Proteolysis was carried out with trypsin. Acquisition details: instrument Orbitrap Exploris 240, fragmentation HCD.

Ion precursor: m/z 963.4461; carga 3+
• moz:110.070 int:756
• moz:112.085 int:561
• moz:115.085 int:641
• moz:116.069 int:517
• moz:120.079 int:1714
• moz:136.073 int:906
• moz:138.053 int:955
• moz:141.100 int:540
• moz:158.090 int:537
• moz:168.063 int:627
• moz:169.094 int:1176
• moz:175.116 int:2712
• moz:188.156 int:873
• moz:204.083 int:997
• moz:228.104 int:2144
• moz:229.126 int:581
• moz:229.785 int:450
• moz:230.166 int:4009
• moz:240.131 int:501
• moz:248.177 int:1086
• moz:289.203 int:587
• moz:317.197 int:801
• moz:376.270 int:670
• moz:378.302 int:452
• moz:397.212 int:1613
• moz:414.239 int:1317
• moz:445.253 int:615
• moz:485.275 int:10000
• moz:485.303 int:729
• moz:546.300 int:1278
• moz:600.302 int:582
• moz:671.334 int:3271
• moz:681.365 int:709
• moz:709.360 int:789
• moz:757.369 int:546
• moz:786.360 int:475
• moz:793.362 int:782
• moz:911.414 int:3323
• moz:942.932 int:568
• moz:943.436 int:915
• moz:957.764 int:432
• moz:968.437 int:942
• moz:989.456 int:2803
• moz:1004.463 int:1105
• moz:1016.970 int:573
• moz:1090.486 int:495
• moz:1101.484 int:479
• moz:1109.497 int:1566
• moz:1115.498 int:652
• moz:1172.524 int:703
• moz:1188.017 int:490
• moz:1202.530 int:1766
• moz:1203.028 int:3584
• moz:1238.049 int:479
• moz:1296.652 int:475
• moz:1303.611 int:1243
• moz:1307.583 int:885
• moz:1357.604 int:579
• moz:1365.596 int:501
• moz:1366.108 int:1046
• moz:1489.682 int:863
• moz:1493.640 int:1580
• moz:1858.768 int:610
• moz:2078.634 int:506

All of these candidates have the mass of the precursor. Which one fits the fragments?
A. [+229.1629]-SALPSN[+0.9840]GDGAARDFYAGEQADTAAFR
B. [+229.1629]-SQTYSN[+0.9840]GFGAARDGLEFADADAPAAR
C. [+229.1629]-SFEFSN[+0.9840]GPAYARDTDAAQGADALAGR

B
b and y ions that find a matching peak: 3 for A, 24 for B and 3 for C.

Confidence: 0.98
Matched peaks:
112.085: R-NH3 immonium
120.079: F immonium
136.073: Y immonium
141.100: int(AP-CO)
158.090: y1-NH3
169.094: int(AP)
175.116: y1
229.126: y2-NH3
230.166: tag ion
240.131: int(APA)
289.203: a1
317.197: b1
397.212: y4-NH3
414.239: y4
445.253: b2
485.275: y5
546.300: b3
600.302: y6
671.334: y7
681.365: a4
709.360: b4
786.360: y8
793.362: b13 2+
911.414: b6
942.932: b16 2+
943.436: b16 2+ isotope
957.764: p-NH3 3+
968.437: b7
989.456: y20 2+
1004.463: y10
1090.486: y22 2+
1109.497: b19 2+
1115.498: b8
1172.524: b9
1202.530: b21 2+
1203.028: b21 2+ isotope
1238.049: b22 2+
1303.611: y13
1357.604: b25 2+